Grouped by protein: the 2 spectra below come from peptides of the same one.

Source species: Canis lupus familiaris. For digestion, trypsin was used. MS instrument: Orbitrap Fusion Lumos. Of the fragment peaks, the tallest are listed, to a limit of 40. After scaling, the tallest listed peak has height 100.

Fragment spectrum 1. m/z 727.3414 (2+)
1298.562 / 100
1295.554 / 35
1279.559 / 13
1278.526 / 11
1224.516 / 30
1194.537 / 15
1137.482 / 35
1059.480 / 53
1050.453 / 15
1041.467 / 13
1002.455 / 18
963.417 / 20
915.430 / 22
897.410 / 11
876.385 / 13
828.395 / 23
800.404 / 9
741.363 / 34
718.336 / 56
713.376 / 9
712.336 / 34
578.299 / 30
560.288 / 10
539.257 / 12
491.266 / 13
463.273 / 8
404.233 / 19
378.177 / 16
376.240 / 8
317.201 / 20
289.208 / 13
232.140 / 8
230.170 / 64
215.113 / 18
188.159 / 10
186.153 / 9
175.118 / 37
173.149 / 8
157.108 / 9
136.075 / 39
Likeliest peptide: [+229.1629]-SSSSYSSSGYGR (confident, 99%)
Peak annotations:
  175.118 y1
  232.140 y2
  539.257 y5
  876.385 y8
  963.417 y9
  1050.453 y10
  1137.482 y11
  317.201 b1
  404.233 b2
  491.266 b3
  578.299 b4
  741.363 b5
  828.395 b6
  915.430 b7
  1002.455 b8
  1059.480 b9
  1279.559 b11
  157.108 y1-H2O
  215.113 y2-NH3
  378.177 y3-NH3
  560.288 b4-H2O
  897.410 b7-H2O
  1041.467 b9-H2O
  289.208 a1
  376.240 a2
  463.273 a3
  800.404 a6
  718.336 prec-H2O²⁺
  136.075 imm(Y)
  230.170 whole tag

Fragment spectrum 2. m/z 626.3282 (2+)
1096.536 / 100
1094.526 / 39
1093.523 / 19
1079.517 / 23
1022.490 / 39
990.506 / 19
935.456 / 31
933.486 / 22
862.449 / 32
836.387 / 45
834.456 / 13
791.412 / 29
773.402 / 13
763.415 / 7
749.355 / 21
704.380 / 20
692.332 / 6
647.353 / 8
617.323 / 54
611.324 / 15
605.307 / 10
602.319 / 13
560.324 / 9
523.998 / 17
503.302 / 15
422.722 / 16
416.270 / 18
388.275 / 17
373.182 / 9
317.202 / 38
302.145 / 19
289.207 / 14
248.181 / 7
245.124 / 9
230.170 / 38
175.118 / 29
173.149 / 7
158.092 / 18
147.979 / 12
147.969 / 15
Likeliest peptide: [+229.1629]-SVSGSGSAAGSR (confident, 99%)
Peak annotations:
  175.118 y1
  605.307 y7
  692.332 y8
  749.355 y9
  836.387 y10
  935.456 y11
  317.202 b1
  416.270 b2
  503.302 b3
  560.324 b4
  647.353 b5
  704.380 b6
  791.412 b7
  862.449 b8
  933.486 b9
  990.506 b10
  158.092 y1-NH3
  245.124 y2-NH3
  302.145 y3-NH3
  373.182 y4-NH3
  773.402 b7-H2O
  289.207 a1
  388.275 a2
  763.415 a7
  834.456 a8
  617.323 prec-H2O²⁺
  230.170 whole tag

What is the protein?
Plectin (PLEC, A0A8P0N4L2).